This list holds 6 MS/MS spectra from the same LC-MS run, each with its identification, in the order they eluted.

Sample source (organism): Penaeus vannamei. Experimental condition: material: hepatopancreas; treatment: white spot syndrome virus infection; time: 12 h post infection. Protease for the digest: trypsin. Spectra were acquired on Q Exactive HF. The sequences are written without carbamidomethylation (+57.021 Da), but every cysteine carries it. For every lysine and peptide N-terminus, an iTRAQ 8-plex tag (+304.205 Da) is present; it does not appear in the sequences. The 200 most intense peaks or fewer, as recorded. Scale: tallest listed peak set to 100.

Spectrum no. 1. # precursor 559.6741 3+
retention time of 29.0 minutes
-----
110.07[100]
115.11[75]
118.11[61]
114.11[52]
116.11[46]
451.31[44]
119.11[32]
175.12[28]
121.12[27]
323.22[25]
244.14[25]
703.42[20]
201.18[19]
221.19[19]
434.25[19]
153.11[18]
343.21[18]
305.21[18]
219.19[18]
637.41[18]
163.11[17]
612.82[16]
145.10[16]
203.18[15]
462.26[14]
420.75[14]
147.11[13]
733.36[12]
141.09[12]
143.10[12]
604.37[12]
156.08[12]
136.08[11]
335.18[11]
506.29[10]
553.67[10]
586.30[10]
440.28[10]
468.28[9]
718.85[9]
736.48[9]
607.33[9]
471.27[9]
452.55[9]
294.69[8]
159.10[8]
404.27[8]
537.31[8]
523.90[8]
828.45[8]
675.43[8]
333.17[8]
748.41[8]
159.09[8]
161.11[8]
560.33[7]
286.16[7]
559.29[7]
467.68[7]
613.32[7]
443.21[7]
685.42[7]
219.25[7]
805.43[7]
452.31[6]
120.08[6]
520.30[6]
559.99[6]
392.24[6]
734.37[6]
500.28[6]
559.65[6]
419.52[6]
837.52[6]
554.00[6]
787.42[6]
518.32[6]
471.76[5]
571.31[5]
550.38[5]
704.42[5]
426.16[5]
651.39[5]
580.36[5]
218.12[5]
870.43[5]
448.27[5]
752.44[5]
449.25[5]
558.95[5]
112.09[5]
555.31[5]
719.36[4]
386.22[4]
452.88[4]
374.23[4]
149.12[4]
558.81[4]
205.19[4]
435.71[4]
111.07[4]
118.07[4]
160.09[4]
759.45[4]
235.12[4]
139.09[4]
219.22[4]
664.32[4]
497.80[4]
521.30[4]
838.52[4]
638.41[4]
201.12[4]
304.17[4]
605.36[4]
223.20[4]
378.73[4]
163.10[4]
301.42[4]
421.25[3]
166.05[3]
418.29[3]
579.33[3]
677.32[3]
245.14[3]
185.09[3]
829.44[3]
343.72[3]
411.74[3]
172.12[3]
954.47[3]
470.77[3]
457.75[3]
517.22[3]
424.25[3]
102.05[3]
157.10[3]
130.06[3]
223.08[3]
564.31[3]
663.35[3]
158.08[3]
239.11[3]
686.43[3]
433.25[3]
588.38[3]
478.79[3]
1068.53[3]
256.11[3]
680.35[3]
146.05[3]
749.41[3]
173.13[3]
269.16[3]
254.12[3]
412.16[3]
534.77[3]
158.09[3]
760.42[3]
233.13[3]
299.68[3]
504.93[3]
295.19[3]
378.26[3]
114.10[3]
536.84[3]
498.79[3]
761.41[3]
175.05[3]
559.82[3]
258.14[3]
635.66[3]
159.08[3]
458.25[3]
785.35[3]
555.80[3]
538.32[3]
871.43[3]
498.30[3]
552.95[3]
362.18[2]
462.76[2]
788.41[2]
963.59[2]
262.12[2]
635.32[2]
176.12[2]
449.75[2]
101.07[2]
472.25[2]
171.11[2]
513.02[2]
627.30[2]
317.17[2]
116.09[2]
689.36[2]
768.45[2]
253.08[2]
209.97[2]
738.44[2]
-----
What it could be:
- ELGVHTVSVK (confidence 99%)
Peak identities:
| m/z | ion |
|---|---|
| 102.05 | immonium E |
| 110.07 | immonium H |
| 111.07 | immonium H iso1 |
| 114.10 | tag reporter |
| 114.11 | tag reporter |
| 115.11 | tag reporter |
| 116.11 | tag reporter |
| 118.11 | tag reporter |
| 119.11 | tag reporter |
| 121.12 | tag reporter |
| 305.21 | intact tag |
| 411.74 | b5-H2O 2+ |
| 420.75 | b5 2+ |
| 421.25 | b5 2+ iso1 |
| 434.25 | b1 |
| 451.31 | y1 |
| 452.31 | y1 iso1 |
| 462.26 | b6-H2O 2+ |
| 471.27 | b6 2+ |
| 478.79 | y6-H2O 2+ |
| 550.38 | y2 |
| 553.67 | prec-H2O 3+ |
| 554.00 | prec-H2O 3+ iso1 |
| 555.31 | b8-H2O 2+ |
| 564.31 | b8 2+ |
| 604.37 | b3 |
| 637.41 | y3 |
| 638.41 | y3 iso1 |
| 675.43 | a4 |
| 685.42 | b4-H2O |
| 703.42 | b4 |
| 736.48 | y4 |
| 837.52 | y5 |
| 838.52 | y5 iso1 |

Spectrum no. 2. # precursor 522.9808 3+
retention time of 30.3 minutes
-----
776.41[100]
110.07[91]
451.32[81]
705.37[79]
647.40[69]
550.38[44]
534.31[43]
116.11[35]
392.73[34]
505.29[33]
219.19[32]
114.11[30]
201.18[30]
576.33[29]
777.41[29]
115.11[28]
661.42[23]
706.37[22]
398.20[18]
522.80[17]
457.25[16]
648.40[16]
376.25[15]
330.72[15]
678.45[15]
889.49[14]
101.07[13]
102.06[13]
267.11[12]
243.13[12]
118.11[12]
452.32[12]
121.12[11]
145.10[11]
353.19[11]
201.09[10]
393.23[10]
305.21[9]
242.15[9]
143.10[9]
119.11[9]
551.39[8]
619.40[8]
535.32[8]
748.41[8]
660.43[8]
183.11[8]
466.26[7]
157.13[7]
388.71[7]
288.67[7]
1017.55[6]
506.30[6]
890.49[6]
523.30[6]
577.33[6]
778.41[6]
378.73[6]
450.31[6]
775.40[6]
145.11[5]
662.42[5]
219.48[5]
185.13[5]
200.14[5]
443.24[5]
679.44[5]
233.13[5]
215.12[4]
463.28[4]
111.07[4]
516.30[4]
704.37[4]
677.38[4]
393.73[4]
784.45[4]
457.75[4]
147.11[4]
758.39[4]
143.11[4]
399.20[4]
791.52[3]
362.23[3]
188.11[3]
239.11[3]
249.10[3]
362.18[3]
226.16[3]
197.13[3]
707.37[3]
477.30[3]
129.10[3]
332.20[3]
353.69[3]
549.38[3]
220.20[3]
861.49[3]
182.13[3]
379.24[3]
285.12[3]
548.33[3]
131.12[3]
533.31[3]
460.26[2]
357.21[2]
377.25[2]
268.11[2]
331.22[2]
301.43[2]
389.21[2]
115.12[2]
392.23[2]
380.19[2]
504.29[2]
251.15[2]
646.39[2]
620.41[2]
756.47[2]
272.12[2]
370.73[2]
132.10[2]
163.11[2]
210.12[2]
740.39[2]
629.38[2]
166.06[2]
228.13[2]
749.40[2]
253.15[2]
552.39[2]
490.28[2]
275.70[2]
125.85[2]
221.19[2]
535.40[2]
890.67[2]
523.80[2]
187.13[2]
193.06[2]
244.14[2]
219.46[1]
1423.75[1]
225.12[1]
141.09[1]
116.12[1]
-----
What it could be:
- AEAEAIQVK (confidence 99%)
Peak identities:
| m/z | ion |
|---|---|
| 101.07 | immonium Q |
| 102.06 | immonium E |
| 114.11 | tag reporter |
| 115.11 | tag reporter |
| 115.12 | tag reporter |
| 116.11 | tag reporter |
| 116.12 | tag reporter |
| 118.11 | tag reporter |
| 119.11 | tag reporter |
| 121.12 | tag reporter |
| 226.16 | y1 2+ |
| 272.12 | int(AEA) |
| 275.70 | y2 2+ |
| 305.21 | intact tag |
| 376.25 | b1 |
| 377.25 | b1 iso1 |
| 451.32 | y1 |
| 452.32 | y1 iso1 |
| 477.30 | a2 |
| 505.29 | b2 |
| 548.33 | a3 |
| 550.38 | y2 |
| 551.39 | y2 iso1 |
| 552.39 | y2 iso2 |
| 576.33 | b3 |
| 577.33 | b3 iso1 |
| 660.43 | y3-H2O |
| 661.42 | y3-NH3 |
| 662.42 | y3-NH3 iso1 |
| 677.38 | a4 |
| 678.45 | y3 |
| 705.37 | b4 |
| 706.37 | b4 iso1 |
| 707.37 | b4 iso2 |
| 748.41 | a5 |
| 758.39 | b5-H2O |
| 776.41 | b5 |
| 777.41 | b5 iso1 |
| 778.41 | b5 iso2 |
| 791.52 | y4 |
| 861.49 | a6 |
| 889.49 | b6 |
| 1017.55 | b7 |

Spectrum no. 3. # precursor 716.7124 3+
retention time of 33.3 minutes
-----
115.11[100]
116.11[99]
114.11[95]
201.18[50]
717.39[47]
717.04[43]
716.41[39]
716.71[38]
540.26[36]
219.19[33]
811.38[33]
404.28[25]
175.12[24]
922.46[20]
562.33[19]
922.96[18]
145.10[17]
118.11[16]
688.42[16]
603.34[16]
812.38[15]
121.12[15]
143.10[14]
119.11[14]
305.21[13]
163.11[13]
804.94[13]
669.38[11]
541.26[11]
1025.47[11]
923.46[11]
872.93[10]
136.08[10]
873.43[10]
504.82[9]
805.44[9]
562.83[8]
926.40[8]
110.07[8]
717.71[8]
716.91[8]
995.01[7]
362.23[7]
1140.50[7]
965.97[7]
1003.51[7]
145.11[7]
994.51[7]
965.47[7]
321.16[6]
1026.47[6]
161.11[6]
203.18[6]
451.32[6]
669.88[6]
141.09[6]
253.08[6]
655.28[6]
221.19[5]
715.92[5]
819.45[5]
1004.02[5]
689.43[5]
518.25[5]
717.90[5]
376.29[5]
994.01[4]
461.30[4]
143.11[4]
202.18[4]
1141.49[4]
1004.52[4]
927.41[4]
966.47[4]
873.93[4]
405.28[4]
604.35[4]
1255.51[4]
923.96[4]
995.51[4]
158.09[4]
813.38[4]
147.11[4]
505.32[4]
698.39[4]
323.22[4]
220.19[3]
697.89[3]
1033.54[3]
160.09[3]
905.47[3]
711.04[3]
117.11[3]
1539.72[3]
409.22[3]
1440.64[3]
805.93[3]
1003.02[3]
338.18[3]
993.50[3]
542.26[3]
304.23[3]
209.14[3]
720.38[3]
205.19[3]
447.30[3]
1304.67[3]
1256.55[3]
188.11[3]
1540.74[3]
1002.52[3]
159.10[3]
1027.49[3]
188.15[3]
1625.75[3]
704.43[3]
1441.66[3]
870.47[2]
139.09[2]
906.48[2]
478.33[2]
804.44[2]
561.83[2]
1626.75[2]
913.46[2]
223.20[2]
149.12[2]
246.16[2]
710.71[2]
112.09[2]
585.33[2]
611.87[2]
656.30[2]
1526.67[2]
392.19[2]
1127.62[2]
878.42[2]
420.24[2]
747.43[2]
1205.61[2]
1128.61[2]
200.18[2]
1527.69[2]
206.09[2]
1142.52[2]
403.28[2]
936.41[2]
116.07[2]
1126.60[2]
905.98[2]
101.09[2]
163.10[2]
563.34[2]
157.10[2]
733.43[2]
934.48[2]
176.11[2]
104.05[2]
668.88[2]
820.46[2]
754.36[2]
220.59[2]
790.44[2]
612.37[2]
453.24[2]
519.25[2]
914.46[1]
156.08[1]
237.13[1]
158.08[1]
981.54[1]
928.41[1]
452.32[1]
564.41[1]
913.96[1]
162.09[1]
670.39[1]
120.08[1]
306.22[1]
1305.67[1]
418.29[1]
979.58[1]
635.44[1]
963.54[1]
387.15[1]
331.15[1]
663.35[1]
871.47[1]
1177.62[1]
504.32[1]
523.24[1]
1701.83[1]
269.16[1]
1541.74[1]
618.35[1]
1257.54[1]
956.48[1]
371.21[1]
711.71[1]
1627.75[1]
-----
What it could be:
- VGKDDVDGVDMAYR (confidence 99%)
Peak identities:
| m/z | ion |
|---|---|
| 104.05 | immonium M |
| 112.09 | immonium R-NH3 |
| 114.11 | tag reporter |
| 115.11 | tag reporter |
| 116.11 | tag reporter |
| 117.11 | tag reporter |
| 118.11 | tag reporter |
| 119.11 | tag reporter |
| 121.12 | tag reporter |
| 136.08 | immonium Y |
| 158.09 | y1-NH3 |
| 175.12 | y1 |
| 321.16 | y2-NH3 |
| 338.18 | y2 |
| 376.29 | a1 |
| 392.19 | y3-NH3 |
| 404.28 | b1 |
| 405.28 | b1 iso1 |
| 409.22 | y3 |
| 447.30 | b3 2+ |
| 461.30 | b2 |
| 504.82 | b4 2+ |
| 505.32 | b4 2+ iso1 |
| 523.24 | y4-NH3 |
| 540.26 | y4 |
| 541.26 | y4 iso1 |
| 542.26 | y4 iso2 |
| 562.33 | b5 2+ |
| 562.83 | b5 2+ iso1 |
| 563.34 | b5 2+ iso2 |
| 611.87 | b6 2+ |
| 612.37 | b6 2+ iso1 |
| 655.28 | y5 |
| 669.38 | b7 2+ |
| 669.88 | b7 2+ iso1 |
| 670.39 | b7 2+ iso2 |
| 697.89 | b8 2+ |
| 698.39 | b8 2+ iso1 |
| 710.71 | prec-H2O 3+ |
| 711.04 | prec-H2O 3+ iso1 |
| 716.71 | prec 3+ |
| 717.04 | prec 3+ iso1 |
| 720.38 | int(GKDD) |
| 747.43 | b9 2+ |
| 754.36 | y6 |
| 804.94 | b10 2+ |
| 805.44 | b10 2+ iso1 |
| 805.93 | b10 2+ iso2 |
| 811.38 | y7 |
| 812.38 | y7 iso1 |
| 813.38 | y7 iso2 |
| 870.47 | b11 2+ |
| 872.93 | y13 2+ |
| 873.43 | y13 2+ iso1 |
| 873.93 | y13 2+ iso2 |
| 926.40 | y8 |
| 927.41 | y8 iso1 |
| 928.41 | y8 iso2 |
| 1025.47 | y9 |
| 1026.47 | y9 iso1 |
| 1140.50 | y10 |
| 1141.49 | y10 iso1 |
| 1255.51 | y11 |

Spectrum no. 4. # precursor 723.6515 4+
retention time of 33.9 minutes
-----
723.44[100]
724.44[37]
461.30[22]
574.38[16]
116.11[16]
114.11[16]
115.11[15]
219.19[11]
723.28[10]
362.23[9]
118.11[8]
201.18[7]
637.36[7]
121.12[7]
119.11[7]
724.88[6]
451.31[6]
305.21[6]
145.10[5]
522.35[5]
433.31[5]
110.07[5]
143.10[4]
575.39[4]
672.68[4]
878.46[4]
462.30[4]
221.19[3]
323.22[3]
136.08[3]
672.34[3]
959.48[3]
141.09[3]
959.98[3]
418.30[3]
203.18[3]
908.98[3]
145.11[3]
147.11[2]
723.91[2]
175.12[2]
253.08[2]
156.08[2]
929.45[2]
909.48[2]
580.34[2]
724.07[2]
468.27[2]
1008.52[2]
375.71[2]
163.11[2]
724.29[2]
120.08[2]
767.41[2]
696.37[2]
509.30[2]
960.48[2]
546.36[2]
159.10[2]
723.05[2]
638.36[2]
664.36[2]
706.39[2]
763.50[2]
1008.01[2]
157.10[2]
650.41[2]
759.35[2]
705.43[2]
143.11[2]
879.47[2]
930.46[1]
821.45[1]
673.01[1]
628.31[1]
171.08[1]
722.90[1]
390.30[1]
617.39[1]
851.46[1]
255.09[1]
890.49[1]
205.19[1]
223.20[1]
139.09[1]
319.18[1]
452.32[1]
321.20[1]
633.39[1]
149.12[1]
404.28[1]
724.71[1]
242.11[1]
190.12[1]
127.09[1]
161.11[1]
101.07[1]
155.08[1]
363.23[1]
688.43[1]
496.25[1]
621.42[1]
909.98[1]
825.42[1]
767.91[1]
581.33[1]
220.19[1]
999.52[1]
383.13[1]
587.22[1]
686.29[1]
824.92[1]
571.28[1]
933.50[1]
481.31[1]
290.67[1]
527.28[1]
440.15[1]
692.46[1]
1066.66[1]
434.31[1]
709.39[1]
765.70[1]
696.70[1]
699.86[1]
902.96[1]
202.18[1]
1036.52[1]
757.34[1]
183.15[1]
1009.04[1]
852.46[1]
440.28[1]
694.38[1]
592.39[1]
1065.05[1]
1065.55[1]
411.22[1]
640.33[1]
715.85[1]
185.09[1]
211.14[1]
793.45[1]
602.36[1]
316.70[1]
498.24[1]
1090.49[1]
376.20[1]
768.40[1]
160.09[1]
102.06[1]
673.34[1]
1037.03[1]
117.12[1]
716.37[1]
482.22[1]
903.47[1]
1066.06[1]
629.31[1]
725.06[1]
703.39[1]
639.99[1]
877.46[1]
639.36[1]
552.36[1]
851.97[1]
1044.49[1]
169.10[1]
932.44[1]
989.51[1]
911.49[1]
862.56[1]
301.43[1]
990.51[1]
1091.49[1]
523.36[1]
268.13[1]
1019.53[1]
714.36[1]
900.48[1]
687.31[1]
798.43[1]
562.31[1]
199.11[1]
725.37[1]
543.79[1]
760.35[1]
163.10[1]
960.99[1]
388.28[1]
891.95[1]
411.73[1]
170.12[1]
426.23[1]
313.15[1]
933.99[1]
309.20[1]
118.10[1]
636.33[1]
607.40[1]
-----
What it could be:
- LQAASDESYKDPTNLQAK (confidence 90%)
Peak identities:
| m/z | ion |
|---|---|
| 101.07 | immonium Q |
| 102.06 | immonium E |
| 114.11 | tag reporter |
| 115.11 | tag reporter |
| 116.11 | tag reporter |
| 117.12 | tag reporter |
| 118.10 | tag reporter |
| 118.11 | tag reporter |
| 119.11 | tag reporter |
| 121.12 | tag reporter |
| 136.08 | immonium Y |
| 305.21 | intact tag |
| 390.30 | a1 |
| 418.30 | b1 |
| 433.31 | y1-H2O |
| 434.31 | y1-H2O iso1 |
| 451.31 | y1 |
| 452.32 | y1 iso1 |
| 522.35 | y2 |
| 523.36 | y2 iso1 |
| 617.39 | b3 |
| 633.39 | y3-NH3 |
| 650.41 | y3 |
| 688.43 | b4 |
| 706.39 | y13 3+ |
| 763.50 | y4 |
| 851.46 | b10 2+ |
| 890.49 | b6 |
| 908.98 | b11 2+ |
| 909.48 | b11 2+ iso1 |
| 909.98 | b11 2+ iso2 |
| 999.52 | b13-NH3 2+ |
| 1019.53 | b7 |
| 1065.05 | b14 2+ |
| 1065.55 | b14 2+ iso1 |

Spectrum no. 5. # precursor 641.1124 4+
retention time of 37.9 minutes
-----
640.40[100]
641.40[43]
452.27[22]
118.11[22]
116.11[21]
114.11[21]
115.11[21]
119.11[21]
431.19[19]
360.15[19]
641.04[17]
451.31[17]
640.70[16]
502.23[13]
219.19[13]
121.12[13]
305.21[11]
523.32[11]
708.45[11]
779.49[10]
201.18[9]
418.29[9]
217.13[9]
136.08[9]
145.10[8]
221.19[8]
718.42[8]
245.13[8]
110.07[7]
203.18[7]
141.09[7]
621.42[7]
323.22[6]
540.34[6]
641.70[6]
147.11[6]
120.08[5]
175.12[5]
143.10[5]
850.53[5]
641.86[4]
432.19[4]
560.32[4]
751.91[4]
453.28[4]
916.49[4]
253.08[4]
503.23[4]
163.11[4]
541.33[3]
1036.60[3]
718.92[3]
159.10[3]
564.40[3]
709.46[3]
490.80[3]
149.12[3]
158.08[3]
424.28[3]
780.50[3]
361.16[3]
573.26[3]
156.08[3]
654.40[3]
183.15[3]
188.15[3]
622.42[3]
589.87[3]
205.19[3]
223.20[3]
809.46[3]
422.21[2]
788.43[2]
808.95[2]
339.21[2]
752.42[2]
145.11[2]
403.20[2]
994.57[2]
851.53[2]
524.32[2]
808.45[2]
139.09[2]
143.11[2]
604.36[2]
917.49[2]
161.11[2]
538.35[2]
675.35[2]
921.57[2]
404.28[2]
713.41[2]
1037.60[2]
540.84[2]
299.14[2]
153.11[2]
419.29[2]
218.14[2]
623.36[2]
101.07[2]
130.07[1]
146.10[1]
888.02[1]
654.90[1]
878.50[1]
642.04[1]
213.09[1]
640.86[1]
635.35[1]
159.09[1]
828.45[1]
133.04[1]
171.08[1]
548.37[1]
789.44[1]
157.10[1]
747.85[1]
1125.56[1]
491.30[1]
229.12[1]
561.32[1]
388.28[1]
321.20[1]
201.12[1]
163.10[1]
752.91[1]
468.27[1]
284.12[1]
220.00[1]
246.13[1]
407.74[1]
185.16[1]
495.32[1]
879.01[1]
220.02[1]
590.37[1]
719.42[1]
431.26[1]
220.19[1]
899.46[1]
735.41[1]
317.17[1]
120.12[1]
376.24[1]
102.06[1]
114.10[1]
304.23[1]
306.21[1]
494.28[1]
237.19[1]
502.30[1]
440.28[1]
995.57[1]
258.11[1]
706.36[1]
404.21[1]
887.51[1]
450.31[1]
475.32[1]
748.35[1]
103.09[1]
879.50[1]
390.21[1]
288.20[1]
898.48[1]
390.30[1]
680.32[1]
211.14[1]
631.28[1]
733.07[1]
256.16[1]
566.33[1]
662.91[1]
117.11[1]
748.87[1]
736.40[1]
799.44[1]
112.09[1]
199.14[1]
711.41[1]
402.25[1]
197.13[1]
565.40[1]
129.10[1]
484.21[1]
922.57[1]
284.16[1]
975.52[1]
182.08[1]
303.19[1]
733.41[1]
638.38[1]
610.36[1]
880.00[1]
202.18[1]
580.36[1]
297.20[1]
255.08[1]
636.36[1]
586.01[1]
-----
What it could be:
- QDKVVEQPIQLDGLSQR (confidence 90%)
Peak identities:
| m/z | ion |
|---|---|
| 101.07 | immonium Q |
| 102.06 | immonium E |
| 112.09 | immonium R-NH3 |
| 114.10 | tag reporter |
| 114.11 | tag reporter |
| 115.11 | tag reporter |
| 116.11 | tag reporter |
| 117.11 | tag reporter |
| 118.11 | tag reporter |
| 119.11 | tag reporter |
| 120.12 | tag reporter |
| 121.12 | tag reporter |
| 175.12 | y1 |
| 390.21 | y3 |
| 490.80 | b3 2+ |
| 491.30 | b3 2+ iso1 |
| 540.34 | b4 2+ |
| 540.84 | b4 2+ iso1 |
| 560.32 | y5 |
| 561.32 | y5 iso1 |
| 589.87 | b5 2+ |
| 654.40 | b6 2+ |
| 654.90 | b6 2+ iso1 |
| 675.35 | y6 |
| 718.42 | b7 2+ |
| 718.92 | b7 2+ iso1 |
| 719.42 | b7 2+ iso2 |
| 788.43 | y7 |
| 789.44 | y7 iso1 |
| 878.50 | b10-H2O 2+ |
| 879.01 | b10-H2O 2+ iso1 |
| 887.51 | b10 2+ |
| 888.02 | b10 2+ iso1 |
| 898.48 | y8-H2O |
| 899.46 | y8-NH3 |
| 916.49 | y8 |
| 917.49 | y8 iso1 |

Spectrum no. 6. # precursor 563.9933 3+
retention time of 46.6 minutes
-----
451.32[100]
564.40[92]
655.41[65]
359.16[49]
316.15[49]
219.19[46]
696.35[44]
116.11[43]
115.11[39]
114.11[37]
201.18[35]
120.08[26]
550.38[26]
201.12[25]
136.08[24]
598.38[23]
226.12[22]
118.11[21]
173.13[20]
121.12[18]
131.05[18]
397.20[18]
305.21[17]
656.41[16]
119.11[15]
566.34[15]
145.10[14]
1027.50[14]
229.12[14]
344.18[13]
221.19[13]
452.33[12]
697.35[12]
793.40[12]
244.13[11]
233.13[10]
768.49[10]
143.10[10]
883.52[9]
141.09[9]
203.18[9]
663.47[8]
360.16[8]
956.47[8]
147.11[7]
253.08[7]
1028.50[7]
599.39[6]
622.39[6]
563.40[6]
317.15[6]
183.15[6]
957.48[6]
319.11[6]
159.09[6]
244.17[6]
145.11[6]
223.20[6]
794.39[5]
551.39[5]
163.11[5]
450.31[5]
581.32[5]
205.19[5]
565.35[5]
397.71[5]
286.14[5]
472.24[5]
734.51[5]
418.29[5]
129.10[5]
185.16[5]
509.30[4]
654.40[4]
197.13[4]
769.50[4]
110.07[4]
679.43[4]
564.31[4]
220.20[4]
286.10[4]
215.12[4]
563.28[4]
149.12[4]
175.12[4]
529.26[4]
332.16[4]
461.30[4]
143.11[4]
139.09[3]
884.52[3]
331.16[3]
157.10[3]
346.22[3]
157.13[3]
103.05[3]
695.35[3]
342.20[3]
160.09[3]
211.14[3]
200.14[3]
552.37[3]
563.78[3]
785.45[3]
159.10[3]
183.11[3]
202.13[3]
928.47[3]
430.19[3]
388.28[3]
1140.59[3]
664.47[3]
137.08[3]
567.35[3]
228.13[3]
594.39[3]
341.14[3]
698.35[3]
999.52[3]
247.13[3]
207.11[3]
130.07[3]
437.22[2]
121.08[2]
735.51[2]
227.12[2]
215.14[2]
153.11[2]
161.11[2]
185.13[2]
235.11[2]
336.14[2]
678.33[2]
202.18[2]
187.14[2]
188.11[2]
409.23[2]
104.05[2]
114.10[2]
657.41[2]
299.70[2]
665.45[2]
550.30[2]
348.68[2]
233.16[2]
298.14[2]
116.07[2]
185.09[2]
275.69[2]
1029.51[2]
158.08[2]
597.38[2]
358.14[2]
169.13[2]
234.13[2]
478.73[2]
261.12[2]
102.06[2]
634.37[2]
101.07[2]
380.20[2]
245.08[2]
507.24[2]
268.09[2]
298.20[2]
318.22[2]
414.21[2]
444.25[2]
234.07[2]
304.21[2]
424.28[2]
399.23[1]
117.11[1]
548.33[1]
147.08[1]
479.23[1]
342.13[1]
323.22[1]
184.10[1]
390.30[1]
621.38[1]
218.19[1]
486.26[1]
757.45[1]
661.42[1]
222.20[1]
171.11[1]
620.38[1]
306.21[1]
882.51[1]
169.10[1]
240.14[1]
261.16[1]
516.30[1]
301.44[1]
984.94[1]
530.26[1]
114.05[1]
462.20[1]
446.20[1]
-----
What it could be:
- FEDPYALVK (confidence 99%)
Peak identities:
| m/z | ion |
|---|---|
| 102.06 | immonium E |
| 114.10 | tag reporter |
| 114.11 | tag reporter |
| 115.11 | tag reporter |
| 116.11 | tag reporter |
| 117.11 | tag reporter |
| 118.11 | tag reporter |
| 119.11 | tag reporter |
| 121.12 | tag reporter |
| 136.08 | immonium Y |
| 137.08 | immonium Y iso1 |
| 275.69 | y2 2+ |
| 332.16 | int(PYA) |
| 342.13 | int(EDP) |
| 424.28 | a1 |
| 451.32 | y1 |
| 550.38 | y2 |
| 551.39 | y2 iso1 |
| 581.32 | b2 |
| 663.47 | y3 |
| 664.47 | y3 iso1 |
| 678.33 | b3-H2O |
| 696.35 | b3 |
| 697.35 | b3 iso1 |
| 698.35 | b3 iso2 |
| 734.51 | y4 |
| 735.51 | y4 iso1 |
| 793.40 | b4 |
| 928.47 | a5 |
| 956.47 | b5 |
| 1027.50 | b6 |
| 1028.50 | b6 iso1 |
| 1029.51 | b6 iso2 |
| 1140.59 | b7 |